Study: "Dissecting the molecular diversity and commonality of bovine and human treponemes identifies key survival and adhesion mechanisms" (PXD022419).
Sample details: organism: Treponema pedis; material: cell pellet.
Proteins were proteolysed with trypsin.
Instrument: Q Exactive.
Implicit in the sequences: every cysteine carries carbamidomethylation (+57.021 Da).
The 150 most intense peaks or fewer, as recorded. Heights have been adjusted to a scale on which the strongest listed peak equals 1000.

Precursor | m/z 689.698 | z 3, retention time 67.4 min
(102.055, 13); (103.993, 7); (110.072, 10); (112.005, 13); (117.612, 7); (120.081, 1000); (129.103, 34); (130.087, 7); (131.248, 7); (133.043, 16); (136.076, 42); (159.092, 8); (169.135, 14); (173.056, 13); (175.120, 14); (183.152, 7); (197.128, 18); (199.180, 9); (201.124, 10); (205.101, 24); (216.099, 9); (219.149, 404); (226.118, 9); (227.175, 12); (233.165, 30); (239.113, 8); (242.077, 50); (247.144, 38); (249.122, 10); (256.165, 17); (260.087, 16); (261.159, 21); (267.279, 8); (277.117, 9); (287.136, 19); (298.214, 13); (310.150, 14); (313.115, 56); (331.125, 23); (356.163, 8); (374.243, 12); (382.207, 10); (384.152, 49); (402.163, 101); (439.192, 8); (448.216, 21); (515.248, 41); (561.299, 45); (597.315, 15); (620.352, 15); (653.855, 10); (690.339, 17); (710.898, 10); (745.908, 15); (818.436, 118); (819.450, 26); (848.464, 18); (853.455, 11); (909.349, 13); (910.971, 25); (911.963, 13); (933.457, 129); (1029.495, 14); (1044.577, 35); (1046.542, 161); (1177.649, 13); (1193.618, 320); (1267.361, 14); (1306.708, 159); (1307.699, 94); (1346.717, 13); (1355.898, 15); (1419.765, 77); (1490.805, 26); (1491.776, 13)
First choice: FVDGSAALLFLDKELGSRE 99%
Mods: none
Intensity explained: 76%
Bonds covered: 11 of 18
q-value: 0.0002
From protein: Ferritin (TPE_0821, S5ZL64)
Location: 143-161
Precursor neutral mass: 2066.072 Da
Order not shown by the fragments: F1-V2, G4-A6, K13-E14, G16-E19
Fragment annotation: 448.216 (y(4)), 561.299 (y(5)), 818.436 (y(7)), 933.457 (y(8)), 1046.542 (y(9)), 1193.618 (y(10)), 597.315 (y(10)++), 1306.708 (y(11)), 653.855 (y(11)++), 1419.765 (y(12)), 1490.805 (y(13)), 745.908 (y(13)++), 853.455 (y(16)++), 910.971 (y(17)++), 247.144 (b(2)), 287.136 (y(2)-NH3), 216.099 (y(4)-NH3++), 219.149 (a(2)), 173.056 (internal DG), 199.180 (internal LL-CO), 227.175 (internal LL), 233.165 (internal LF-CO), 242.077 (internal DGS-H2O), 256.165 (internal AAL), 260.087 (internal DGS), 261.159 (internal LF), 298.214 (internal ALL), 331.125 (internal DGSA), 374.243 (internal LLF), 102.055 (immonium E), 120.081 (immonium F)